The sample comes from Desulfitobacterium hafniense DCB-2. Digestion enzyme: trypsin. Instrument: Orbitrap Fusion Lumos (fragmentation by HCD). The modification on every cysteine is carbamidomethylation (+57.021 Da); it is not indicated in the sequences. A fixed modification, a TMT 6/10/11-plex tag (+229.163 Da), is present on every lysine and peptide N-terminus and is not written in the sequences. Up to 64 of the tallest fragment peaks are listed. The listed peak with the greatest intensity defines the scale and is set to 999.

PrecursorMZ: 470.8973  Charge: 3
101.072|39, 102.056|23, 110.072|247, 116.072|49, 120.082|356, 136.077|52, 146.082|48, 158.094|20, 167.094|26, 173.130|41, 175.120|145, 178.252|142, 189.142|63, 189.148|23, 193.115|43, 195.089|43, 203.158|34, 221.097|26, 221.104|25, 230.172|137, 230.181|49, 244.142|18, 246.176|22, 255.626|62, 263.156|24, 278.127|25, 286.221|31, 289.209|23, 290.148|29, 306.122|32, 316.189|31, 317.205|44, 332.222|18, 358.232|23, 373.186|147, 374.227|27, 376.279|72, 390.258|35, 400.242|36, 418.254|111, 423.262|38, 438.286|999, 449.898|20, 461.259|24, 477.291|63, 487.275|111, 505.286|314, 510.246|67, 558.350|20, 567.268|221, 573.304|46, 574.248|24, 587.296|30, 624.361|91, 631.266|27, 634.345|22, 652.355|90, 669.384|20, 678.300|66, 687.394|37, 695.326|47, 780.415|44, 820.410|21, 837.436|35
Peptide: STSFQGHM[+15.9949]DR
Probability: 0.90
Lower-ranked matches: STSFQGH[+15.9949]MDR [0.05]
These differ only in where the modification sits.
PTMs: oxidation on M8
Calculated monoisotopic mass: 1409.6561 Da
Precursor mass error: +9.9 ppm
Bond coverage: 8 of 9
Source protein: O-antigen ligase-related domain-containing protein (Dhaf_4494, B8FWJ7)
Species: Desulfitobacterium hafniense
Observed mass: 1409.670 Da
Peptide ends: one end was not made by the enzyme
Order taken from the database: H7-M8
Peak annotations (best match):
101.072|39 [immonium Q], 102.056|23 [?], 110.072|247 [immonium H], 116.072|49 [?], 120.082|356 [immonium F], 136.077|52 [?], 146.082|48 [?], 158.094|20 [y1-17], 167.094|26 [?], 173.130|41 [?], 175.120|145 [y1], 178.252|142 [?], 189.142|63 [?], 189.148|23 [?], 193.115|43 [?], 195.089|43 [?], 203.158|34 [?], 221.097|26 [?], 221.104|25 [?], 230.172|137 [tag ion], 230.181|49 [?], 244.142|18 [?], 246.176|22 [?], 255.626|62 [?], 263.156|24 [?], 278.127|25 [?], 286.221|31 [?], 289.209|23 [a1], 290.148|29 [y2], 306.122|32 [?], 316.189|31 [?], 317.205|44 [b1], 332.222|18 [?], 358.232|23 [?], 373.186|147 [y3-64], 374.227|27 [?], 376.279|72 [?], 390.258|35 [a2], 400.242|36 [b2-18], 418.254|111 [b2], 423.262|38 [?], 438.286|999 [?], 449.898|20 [?], 461.259|24 [?], 477.291|63 [a3], 487.275|111 [b3-18], 505.286|314 [b3], 510.246|67 [y4-64], 558.350|20 [?], 567.268|221 [y5-64], 573.304|46 [?], 574.248|24 [y4], 587.296|30 [?], 624.361|91 [a4], 631.266|27 [y5], 634.345|22 [b4-18], 652.355|90 [b4], 669.384|20 [?], 678.300|66 [?], 687.394|37 [?], 695.326|47 [y6-64], 780.415|44 [b5], 820.410|21 [b6-17], 837.436|35 [b6]